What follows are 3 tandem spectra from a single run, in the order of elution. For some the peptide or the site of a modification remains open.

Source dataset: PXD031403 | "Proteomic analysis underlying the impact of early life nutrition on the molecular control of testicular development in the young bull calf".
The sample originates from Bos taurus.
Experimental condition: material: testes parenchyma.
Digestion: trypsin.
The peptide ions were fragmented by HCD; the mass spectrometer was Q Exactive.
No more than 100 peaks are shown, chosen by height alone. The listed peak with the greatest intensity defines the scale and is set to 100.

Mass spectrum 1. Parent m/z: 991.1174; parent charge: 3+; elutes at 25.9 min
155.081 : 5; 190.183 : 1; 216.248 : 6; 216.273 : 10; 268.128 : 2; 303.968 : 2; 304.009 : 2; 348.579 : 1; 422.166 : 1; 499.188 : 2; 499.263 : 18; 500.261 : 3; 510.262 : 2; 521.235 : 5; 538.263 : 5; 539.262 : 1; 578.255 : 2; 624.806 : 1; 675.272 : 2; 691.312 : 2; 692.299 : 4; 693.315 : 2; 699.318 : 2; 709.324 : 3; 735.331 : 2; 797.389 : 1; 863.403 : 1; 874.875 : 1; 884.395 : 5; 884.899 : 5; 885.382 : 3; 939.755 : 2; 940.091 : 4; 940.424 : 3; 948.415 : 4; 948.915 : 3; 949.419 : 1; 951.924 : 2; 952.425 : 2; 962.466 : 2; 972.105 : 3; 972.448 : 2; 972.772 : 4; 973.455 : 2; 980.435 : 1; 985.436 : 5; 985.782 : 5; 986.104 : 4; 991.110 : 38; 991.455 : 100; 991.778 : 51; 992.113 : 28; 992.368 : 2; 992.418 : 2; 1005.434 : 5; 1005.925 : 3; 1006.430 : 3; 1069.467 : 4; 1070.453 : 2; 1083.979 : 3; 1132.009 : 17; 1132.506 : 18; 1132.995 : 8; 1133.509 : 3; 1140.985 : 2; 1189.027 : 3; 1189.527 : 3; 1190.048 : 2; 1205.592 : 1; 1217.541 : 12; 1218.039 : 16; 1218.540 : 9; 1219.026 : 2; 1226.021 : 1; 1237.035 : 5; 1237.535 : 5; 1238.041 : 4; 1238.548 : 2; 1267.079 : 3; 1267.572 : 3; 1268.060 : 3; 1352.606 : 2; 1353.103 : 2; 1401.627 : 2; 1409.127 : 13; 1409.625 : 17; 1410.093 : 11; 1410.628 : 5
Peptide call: GPP(ox)GNVGNPGVNGAP(ox)GEAGRDGNP(ox)GNDGPP(ox)GR, doubtful, 35%
Precursor neutral mass: 2970.330 Da
What each peak is: 991.110 precursor+++, 499.263 y5, 1132.506 y24++ 13C, 1409.625 y30++ 13C, 1132.009 y24++, 1218.039 y26++ 13C, 1409.127 y30++, 1217.541 y26++, 1218.540 y26++ 13C2, 1237.535 b27++ 13C, 884.395 y18++, 884.899 y18++ 13C, 155.081 b2, 985.436 precursor-NH3+++, 1005.434 y21++, 538.263 b6, 521.235 b6-NH3, 1237.035 b27++, 940.091 y30+++ 13C, 692.299 b8-NH3, 948.415 y20++, 1238.041 b27++ 13C2, 1069.467 y11, 1189.027 y25++, 1267.572 y27++ 13C, 948.915 y20++ 13C, 940.424 y30+++ 13C2, 709.324 b8, 1189.527 y25++ 13C, 1267.079 y27++, 972.105 y31+++, 1353.103 y29++ 13C, 939.755 y30+++, 1352.606 y29++, 972.448 y31+++ 13C, 699.318 y14++, 578.255 b7-NH3, 952.425 b21++ 13C, 268.128 b3, 691.312 b8-H2O, 951.924 b21++, 962.466 b11, 1238.548 b27++ 13C3, 949.419 y20++ 13C2, 863.403 b10, 980.435 b22++, 422.166 b5-NH3, 539.262 b6 13C

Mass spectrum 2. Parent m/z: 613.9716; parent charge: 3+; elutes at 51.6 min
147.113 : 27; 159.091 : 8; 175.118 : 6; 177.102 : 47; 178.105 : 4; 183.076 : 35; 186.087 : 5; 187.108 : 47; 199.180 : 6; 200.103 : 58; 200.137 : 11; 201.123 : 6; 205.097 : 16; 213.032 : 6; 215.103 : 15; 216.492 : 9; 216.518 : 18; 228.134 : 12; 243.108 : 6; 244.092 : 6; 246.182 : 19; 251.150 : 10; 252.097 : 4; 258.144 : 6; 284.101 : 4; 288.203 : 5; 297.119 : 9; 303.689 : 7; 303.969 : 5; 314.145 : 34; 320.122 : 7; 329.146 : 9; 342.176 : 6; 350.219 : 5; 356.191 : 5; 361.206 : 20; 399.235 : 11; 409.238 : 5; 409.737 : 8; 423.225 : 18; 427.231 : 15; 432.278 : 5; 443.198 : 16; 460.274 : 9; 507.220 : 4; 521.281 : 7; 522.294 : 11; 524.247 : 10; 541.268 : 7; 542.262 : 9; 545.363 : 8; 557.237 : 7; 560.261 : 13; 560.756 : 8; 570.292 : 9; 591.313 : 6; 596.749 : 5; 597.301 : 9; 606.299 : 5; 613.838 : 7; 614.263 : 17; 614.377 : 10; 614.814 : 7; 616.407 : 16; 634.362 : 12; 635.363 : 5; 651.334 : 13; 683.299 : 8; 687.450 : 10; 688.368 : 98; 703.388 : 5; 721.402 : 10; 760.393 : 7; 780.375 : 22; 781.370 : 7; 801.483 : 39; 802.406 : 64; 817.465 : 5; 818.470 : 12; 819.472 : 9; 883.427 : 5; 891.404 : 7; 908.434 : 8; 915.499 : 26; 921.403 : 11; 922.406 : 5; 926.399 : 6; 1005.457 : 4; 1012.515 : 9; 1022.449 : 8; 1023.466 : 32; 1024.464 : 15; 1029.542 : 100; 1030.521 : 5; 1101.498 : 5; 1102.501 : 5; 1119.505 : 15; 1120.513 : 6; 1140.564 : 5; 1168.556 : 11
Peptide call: LHVGNISPTC(cam)TN(deam)QELR, doubtful, 30%; else LHVGNISPTC(cam)TNQ(deam)ELR, doubtful, 15%
Precursor neutral mass: 1838.893 Da
What each peak is, taking the likeliest candidate: 361.206 b7++, 1119.505 y9, 560.261 y9++, 634.362 b6, 921.403 y7, 399.235 y3-H2O, 721.402 b7, 251.150 b2, 1022.449 y8, 409.737 b8++, 521.281 b5, 175.118 y1, 1120.513 y9 13C, 1101.498 y9-H2O, 703.388 b7-H2O, 635.363 b6 13C, 288.203 y2, 350.219 b3, 1102.501 y9-H2O 13C, 922.406 y7 13C

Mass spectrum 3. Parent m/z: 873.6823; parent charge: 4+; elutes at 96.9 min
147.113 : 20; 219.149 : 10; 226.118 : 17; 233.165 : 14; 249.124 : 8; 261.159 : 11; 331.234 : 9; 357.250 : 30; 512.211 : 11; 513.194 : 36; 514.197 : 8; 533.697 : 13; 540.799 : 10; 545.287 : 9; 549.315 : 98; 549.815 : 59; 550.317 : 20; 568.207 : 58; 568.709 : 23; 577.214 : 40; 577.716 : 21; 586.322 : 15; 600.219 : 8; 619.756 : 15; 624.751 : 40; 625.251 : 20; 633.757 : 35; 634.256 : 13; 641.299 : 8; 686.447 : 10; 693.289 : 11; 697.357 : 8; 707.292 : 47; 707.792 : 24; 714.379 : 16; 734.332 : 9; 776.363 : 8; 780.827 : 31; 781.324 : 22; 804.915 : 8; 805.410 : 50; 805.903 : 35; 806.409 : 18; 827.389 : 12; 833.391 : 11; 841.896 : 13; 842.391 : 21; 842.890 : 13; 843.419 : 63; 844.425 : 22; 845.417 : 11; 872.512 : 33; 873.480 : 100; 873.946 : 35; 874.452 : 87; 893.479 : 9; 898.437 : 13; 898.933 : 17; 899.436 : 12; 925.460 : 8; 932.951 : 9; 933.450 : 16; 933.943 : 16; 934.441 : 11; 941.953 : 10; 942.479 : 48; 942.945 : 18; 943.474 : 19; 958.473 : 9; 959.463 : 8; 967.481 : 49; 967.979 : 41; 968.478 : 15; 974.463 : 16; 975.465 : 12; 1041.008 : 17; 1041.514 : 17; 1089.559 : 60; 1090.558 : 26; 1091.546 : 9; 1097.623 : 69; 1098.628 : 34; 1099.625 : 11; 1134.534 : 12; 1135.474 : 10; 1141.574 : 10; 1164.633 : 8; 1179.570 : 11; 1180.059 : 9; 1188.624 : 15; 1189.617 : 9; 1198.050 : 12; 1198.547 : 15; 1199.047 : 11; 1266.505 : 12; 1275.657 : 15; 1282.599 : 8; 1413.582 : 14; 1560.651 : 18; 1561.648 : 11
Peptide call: FN(deam)GGGHINHSIFWTNLSPNGGGEPQGELLEAIK, tentative, 50%; else FNGGGHINHSIFWTNLSPN(deam)GGGEPQGELLEAIK, doubtful, 30%
Precursor neutral mass: 3490.700 Da
What each peak is, taking the likeliest candidate: 549.315 y10++, 1097.623 y10, 549.815 y10++ 13C, 1098.628 y10 13C, 842.391 b15++, 147.113 y1, 550.317 y10++ 13C2, 898.933 b16++, 933.943 b17-H2O++ 13C, 933.450 b17-H2O++, 1198.547 b23++ 13C, 842.890 b15++ 13C, 899.436 b16++ 13C, 1198.050 b23++, 1199.047 b23++ 13C2, 1099.625 y10 13C2, 833.391 b15-H2O++, 512.211 int PNGGGE, 934.441 b17-H2O++ 13C2, 540.799 y10-NH3++, 686.447 y6, 331.234 y3, 776.363 b14-H2O++, 1282.599 b12, 804.915 y16++